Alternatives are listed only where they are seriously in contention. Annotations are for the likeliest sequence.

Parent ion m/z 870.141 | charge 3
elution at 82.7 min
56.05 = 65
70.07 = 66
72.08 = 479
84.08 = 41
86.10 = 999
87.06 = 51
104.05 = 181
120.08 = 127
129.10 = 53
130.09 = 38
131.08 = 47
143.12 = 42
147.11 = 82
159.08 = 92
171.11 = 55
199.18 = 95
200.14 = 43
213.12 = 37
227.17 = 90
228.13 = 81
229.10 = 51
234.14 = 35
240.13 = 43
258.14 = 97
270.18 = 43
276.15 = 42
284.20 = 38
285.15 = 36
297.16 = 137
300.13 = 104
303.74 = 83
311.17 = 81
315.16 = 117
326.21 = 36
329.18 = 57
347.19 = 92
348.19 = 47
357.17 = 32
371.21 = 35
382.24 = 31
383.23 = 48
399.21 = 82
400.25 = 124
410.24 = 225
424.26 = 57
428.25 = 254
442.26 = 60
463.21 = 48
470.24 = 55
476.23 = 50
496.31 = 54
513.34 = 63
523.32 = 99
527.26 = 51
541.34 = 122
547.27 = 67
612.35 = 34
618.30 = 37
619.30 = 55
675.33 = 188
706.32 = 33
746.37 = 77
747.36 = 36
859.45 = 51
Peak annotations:
70.07	immonium P
72.08	immonium V
84.08	immonium K-NH3
86.10	immonium L/I
87.06	immonium N
104.05	immonium M
129.10	y1-H2O+
130.09	y1-NH3+
131.08	a2+
143.12	int(AV-CO)
147.11	y1+
159.08	b2+
171.11	int(AV)
199.18	int(LL-CO)
200.14	int(IN-CO)
227.17	int(LL)
228.13	int(IN)
240.13	b3-H2O+
258.14	b3+
270.18	int(VGL)
276.15	y2+
284.20	int(GLL)
285.15	int(GIN)
297.16	b4-H2O+
300.13	int(PMA)
315.16	b4+
329.18	y3-H2O+
347.19	y3+
357.17	int(NIE)
399.21	int(PMAV)
400.25	a5+
410.24	b5-H2O+
428.25	b5+
470.24	int(PMAVA)
476.23	y4+
513.34	a6+
523.32	b6-H2O+
527.26	int(PMAVAG)
541.34	b6+
547.27	y5+
618.30	y6+
675.33	y7+
746.37	y8+
859.45	y9+
ID: SAVGLLPMAVAGINIENVLAGAAEAEK (secure)
Calculated mass: 2607.3942 Da; Matched intensity: 82%; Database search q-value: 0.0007; Neutral mass: 2607.401 Da; Stretches of unproven order: S1-A2, P7-V18

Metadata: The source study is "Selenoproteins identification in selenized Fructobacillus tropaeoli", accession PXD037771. Origin (species): Fructobacillus tropaeoli. Sample details: strain: CRL 2034; material: cell-free extract; medium: MRSf; time: 24 h growth; extract: size-exclusion chromatography selenium peak fraction, trypsin digest. Proteins were digested with trypsin. Instrument: Q Exactive HF (fragmentation by HCD).